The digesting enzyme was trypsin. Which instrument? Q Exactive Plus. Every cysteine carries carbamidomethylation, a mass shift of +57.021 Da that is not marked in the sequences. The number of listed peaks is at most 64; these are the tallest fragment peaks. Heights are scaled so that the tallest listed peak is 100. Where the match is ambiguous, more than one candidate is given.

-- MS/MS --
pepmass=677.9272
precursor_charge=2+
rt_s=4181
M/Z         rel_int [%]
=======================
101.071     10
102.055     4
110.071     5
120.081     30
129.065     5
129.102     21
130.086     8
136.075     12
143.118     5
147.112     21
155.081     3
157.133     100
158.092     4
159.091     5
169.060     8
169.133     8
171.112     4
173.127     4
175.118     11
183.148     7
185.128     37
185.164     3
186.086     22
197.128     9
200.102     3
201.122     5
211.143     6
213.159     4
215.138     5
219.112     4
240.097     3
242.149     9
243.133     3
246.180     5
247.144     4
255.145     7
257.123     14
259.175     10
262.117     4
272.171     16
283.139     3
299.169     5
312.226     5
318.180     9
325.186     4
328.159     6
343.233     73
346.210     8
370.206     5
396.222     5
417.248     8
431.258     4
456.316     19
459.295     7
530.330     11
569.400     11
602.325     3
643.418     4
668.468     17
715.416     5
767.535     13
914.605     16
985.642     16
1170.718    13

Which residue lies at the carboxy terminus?
Lysine, symbol K.

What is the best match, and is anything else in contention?
AIGQAFVVLLPVK [confident, 99%]

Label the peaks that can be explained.
y1 at 147.112, y2 at 246.180, y3 at 343.233, y4 at 456.316, y5 at 569.400, y6 at 668.468, y7 at 767.535, y8 at 914.605, y9 at 985.642, y11 at 1170.718, b2 at 185.128, b3 at 242.149, b4 at 370.206, y1-18 at 129.102, y1-17 at 130.086, a2 at 157.133, internal IG-28 at 143.118, internal GQ-28 at 158.092, internal PV-28 at 169.133, internal IG at 171.112, internal LP-28 at 183.148, internal VL-28 at 185.164, internal GQ at 186.086, internal PV at 197.128, internal QA at 200.102, internal LP at 211.143, internal VL at 213.159, internal AF at 219.112, internal FV at 247.144, internal GQA at 257.123, internal IGQ at 299.169, internal VVL at 312.226, internal AFV at 318.180, internal FVV at 346.210, internal AFVV at 417.248, internal FVVL at 459.295, immonium Q at 101.071, immonium F at 120.081